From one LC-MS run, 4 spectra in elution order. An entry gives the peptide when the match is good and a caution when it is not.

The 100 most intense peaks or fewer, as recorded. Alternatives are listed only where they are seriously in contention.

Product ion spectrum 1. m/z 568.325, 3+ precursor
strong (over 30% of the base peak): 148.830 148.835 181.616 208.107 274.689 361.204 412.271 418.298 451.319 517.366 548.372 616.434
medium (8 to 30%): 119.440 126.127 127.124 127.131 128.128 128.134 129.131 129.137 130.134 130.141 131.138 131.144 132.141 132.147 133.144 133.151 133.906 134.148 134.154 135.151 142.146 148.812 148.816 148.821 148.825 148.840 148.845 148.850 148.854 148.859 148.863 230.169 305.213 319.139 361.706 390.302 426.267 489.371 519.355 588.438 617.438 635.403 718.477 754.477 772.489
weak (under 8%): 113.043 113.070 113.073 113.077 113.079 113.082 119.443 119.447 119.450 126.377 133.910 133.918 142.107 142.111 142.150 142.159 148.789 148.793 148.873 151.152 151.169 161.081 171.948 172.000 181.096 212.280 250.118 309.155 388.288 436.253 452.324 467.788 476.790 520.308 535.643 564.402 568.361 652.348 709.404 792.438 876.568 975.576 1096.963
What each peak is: y1 = 451.319, y2 = 548.372, y2++ = 274.689, y3 = 635.403, b1 = 418.298, b2 = 517.366, b3 = 616.434, b5-H3PO4 = 772.489, a1 = 390.302, a2 = 489.371, a3 = 588.438, tag ion = 305.213, reporter ion = 126.127, reporter ion = 127.124, reporter ion = 127.131, reporter ion = 128.128, reporter ion = 128.134, reporter ion = 129.131, reporter ion = 129.137, reporter ion = 130.134, reporter ion = 130.141, reporter ion = 131.138, reporter ion = 131.144, reporter ion = 132.141, reporter ion = 132.147, reporter ion = 133.144, reporter ion = 133.151, reporter ion = 134.148, reporter ion = 134.154, reporter ion = 135.151, y1 13C = 452.324, b3 13C = 617.438
Peptide candidates: {"[TMTpro]-LVVSS[Phospho]PTSPK[TMTpro]": 0.80, "[TMTpro]-LVVS[Phospho]SPTSPK[TMTpro]": 0.15}
From protein: Pleckstrin homology domain-containing family M member 1 (PLEKHM1, Q9Y4G2) | Species: Homo sapiens | Precursor neutral mass: 1701.953 Da

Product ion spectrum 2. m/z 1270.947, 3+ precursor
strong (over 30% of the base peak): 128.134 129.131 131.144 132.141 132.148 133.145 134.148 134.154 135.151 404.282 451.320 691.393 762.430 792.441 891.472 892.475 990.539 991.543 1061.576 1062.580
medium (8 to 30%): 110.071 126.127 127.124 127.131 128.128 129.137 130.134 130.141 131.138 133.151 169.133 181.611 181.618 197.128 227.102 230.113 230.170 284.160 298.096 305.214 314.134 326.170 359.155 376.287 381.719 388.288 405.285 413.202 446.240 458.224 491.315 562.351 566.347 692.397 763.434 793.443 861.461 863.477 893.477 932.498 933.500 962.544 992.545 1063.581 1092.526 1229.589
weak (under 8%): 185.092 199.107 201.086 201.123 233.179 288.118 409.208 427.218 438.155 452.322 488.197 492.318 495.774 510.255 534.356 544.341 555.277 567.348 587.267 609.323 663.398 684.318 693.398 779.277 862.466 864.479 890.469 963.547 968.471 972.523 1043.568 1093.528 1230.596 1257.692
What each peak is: y1 = 451.320, y2 = 566.347, y4 = 792.441, b1 = 404.282, b2 = 491.315, b3 = 562.351, b4 = 691.393, b5 = 762.430, b6 = 891.472, b7 = 990.539, b8 = 1061.576, b10 = 1257.692, y5-H3PO4 = 861.461, y6-H3PO4 = 932.498, y7-H3PO4 = 1092.526, y8-H3PO4 = 1229.589, b3-H2O = 544.341, b7-H2O = 972.523, b8-H2O = 1043.568, a1 = 376.287, a3 = 534.356, a4 = 663.398, a6 = 863.477, a7 = 962.544, int. PV-CO = 169.133, int. SP = 185.092, int. PV = 197.128, int. PE-CO = 199.107, int. AE = 201.086, int. VT = 201.123, int. PE = 227.102, int. TQ = 230.113, int. PVS = 284.160, int. SAE = 288.118, int. HC[Carbamidomethyl] = 298.096, int. SPE = 314.134, int. PEV = 326.170, int. TQE = 359.155, int. VSPE = 413.202, int. PEVT = 427.218, int. EVTQ = 458.224, int. PVSPE = 510.255, int. PEVTQ = 555.277, int. PVSPEV = 609.323, int. PEVTQE = 684.318, imm(H) = 110.071, tag ion = 305.214, reporter ion = 126.127, reporter ion = 127.124, reporter ion = 127.131, reporter ion = 128.128, reporter ion = 128.134, reporter ion = 129.131, reporter ion = 129.137, reporter ion = 130.134, reporter ion = 130.141, reporter ion = 131.138, reporter ion = 131.144, reporter ion = 132.141, reporter ion = 132.148, reporter ion = 133.145, reporter ion = 133.151, reporter ion = 134.148, reporter ion = 134.154, reporter ion = 135.151, b1 13C = 405.285, y1 13C = 452.322, b2 13C = 492.318, y2 13C = 567.348, b4 13C = 692.397, b4 13C2 = 693.398, b5 13C = 763.434, y4 13C = 793.443, y5-H3PO4 13C = 862.466, a6 13C = 864.479, b6 13C = 892.475, b6 13C2 = 893.477, y6-H3PO4 13C = 933.500, a7 13C = 963.547, b7 13C = 991.543, b7 13C2 = 992.545, b8 13C = 1062.580, b8 13C2 = 1063.581, y7-H3PO4 13C = 1093.528, y8-H3PO4 13C = 1230.596
Peptide candidates: {"[TMTpro]-VSAEAEVAPVSPEVTQEVVEEHC[Carbamidomethyl]AS[Phospho]PEDK[TMTpro]": 0.99}
Theoretical neutral mass: 3809.8204 Da | Explained intensity: 93% | Backbone bonds with an ion: 12 of 28 | From protein: Microtubule-associated protein 1B (MAP1B, P46821) | Species: Homo sapiens | Precursor neutral mass: 3809.819 Da

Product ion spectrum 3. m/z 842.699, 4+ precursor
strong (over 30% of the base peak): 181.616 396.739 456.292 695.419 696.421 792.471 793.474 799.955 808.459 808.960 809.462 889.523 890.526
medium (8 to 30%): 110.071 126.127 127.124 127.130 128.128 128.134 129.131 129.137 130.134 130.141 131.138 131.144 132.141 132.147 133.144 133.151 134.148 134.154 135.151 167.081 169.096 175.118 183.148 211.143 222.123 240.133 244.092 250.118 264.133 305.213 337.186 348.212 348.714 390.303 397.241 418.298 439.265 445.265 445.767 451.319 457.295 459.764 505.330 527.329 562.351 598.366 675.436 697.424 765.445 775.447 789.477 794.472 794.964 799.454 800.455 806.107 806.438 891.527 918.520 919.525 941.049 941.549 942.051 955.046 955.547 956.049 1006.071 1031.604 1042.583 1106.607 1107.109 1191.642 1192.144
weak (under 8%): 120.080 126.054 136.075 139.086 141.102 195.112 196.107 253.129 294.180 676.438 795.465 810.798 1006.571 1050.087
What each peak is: y1 = 175.118, y4 = 456.292, y5 = 527.329, y6 = 598.366, y7 = 695.419, y7++ = 348.212, y8 = 792.471, y8++ = 396.739, y9 = 889.523, y9++ = 445.265, b1 = 418.298, b2 = 505.330, b3 = 562.351, b4 = 675.436, b5 = 789.477, b6 = 918.520, b7 = 1031.604, b12++ = 808.459, b15++ = 955.046, y4-NH3 = 439.265, y8-NH3 = 775.447, b12-H2O++ = 799.454, a1 = 390.303, a6 = 890.526, int. PA-CO = 141.102, int. PA = 169.096, int. IP-CO = 183.148, int. PP = 195.112, int. IP = 211.143, int. PAA = 240.133, int. NE = 244.092, int. PPV = 294.180, int. PPAA = 337.186, imm(F) = 120.080, tag ion = 305.213, reporter ion = 126.127, reporter ion = 127.124, reporter ion = 127.130, reporter ion = 128.128, reporter ion = 128.134, reporter ion = 129.131, reporter ion = 129.137, reporter ion = 130.134, reporter ion = 130.141, reporter ion = 131.138, reporter ion = 131.144, reporter ion = 132.141, reporter ion = 132.147, reporter ion = 133.144, reporter ion = 133.151, reporter ion = 134.148, reporter ion = 134.154, reporter ion = 135.151, y7++ 13C = 348.714, y8++ 13C = 397.241, y9++ 13C = 445.767, y4 13C = 457.295, b4 13C = 676.438, y7 13C = 696.421, y7 13C2 = 697.424, y8 13C = 793.474, y8 13C2 = 794.472, b12-H2O++ 13C = 799.955, b12-H2O++ 13C2 = 800.455, b12++ 13C = 808.960, b12++ 13C2 = 809.462, a6 13C = 891.527, b6 13C = 919.525, b15++ 13C = 955.547, b15++ 13C2 = 956.049
Peptide candidates: {"[TMTpro]-LSGINEIPRPFSPPVTSNTS[Phospho]PPPAAPLAR": 0.80, "[TMTpro]-LSGINEIPRPFSPPVTS[Phospho]NTSPPPAAPLAR": 0.15}
From protein: F-BAR domain only protein 2 (FCHO2, Q0JRZ9) | Species: Homo sapiens | Precursor neutral mass: 3366.767 Da

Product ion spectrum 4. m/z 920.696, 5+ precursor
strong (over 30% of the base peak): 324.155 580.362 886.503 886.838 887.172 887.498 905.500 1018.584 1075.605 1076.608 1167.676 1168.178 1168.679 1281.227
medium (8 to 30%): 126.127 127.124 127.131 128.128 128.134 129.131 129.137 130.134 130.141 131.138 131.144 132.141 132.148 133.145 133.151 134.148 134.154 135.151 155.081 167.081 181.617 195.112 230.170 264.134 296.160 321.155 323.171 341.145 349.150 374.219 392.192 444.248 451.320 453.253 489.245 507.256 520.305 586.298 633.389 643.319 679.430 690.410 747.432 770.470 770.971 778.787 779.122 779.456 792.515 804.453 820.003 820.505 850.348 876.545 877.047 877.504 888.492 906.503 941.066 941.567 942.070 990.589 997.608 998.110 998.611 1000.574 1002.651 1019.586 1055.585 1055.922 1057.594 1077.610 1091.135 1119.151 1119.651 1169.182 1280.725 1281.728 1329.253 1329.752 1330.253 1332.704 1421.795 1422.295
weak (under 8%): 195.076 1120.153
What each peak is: y1 = 451.320, y2 = 580.362, y3 = 679.430, y4 = 792.515, y6 = 1002.651, y10++ = 770.470, y11++ = 820.003, y12++ = 876.545, y13++ = 941.066, y14++ = 997.608, y17++ = 1119.151, y18++ = 1167.676, y18+++ = 778.787, y20++ = 1280.725, y21++ = 1329.253, y21+++ = 886.503, b3 = 520.305, b4 = 633.389, b5 = 690.410, b6 = 747.432, b7 = 804.453, b8 = 905.500, b9 = 1018.584, b10 = 1075.605, b9-H2O = 1000.574, b10-H2O = 1057.594, a8 = 877.504, a9 = 990.589, int. PPGA = 323.171, int. PPE = 324.155, int. EPGG = 341.145, int. PPGAPS = 507.256, reporter ion = 126.127, reporter ion = 127.124, reporter ion = 127.131, reporter ion = 128.128, reporter ion = 128.134, reporter ion = 129.131, reporter ion = 129.137, reporter ion = 130.134, reporter ion = 130.141, reporter ion = 131.138, reporter ion = 131.144, reporter ion = 132.141, reporter ion = 132.148, reporter ion = 133.145, reporter ion = 133.151, reporter ion = 134.148, reporter ion = 134.154, reporter ion = 135.151, y10++ 13C = 770.971, y18+++ 13C = 779.122, y18+++ 13C2 = 779.456, y11++ 13C = 820.505, y12++ 13C = 877.047, y21+++ 13C = 886.838, y21+++ 13C2 = 887.172, b8 13C = 906.503, y13++ 13C = 941.567, y13++ 13C2 = 942.070, y14++ 13C = 998.110, y14++ 13C2 = 998.611, b9 13C = 1019.586, b10 13C = 1076.608, b10 13C2 = 1077.610, y17++ 13C = 1119.651, y17++ 13C2 = 1120.153, y18++ 13C = 1168.178, y18++ 13C2 = 1168.679, y18++ 13C3 = 1169.182, y21++ 13C = 1329.752, y21++ 13C2 = 1330.253
Peptide candidates: {"[TMTpro]-GGTLGGGTLGPPS[Phospho]PPGAPSPPEPGGEIELVFRPHPLLVEK[TMTpro]": 0.85, "[TMTpro]-GGTLGGGTLGPPSPPGAPS[Phospho]PPEPGGEIELVFRPHPLLVEK[TMTpro]": 0.10}
Theoretical neutral mass: 4598.4435 Da | Explained intensity: 80% | Backbone bonds with an ion: 22 of 39 | From protein: E3 ubiquitin-protein ligase RING1 (RING1, Q06587) | Species: Homo sapiens | Precursor neutral mass: 4598.444 Da

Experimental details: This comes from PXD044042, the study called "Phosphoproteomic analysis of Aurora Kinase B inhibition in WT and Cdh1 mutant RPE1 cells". The specimen is from Homo sapiens. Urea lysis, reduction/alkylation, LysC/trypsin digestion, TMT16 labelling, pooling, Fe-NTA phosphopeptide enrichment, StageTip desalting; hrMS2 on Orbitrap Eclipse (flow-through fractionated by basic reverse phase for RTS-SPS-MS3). Sample details: strain: RPE1; material: cells; tmt mix: wild type and Cdh1 mutant, barasertib and untreated. enzyme=trypsin. Acquisition details: instrument Orbitrap Eclipse, fragmentation HCD.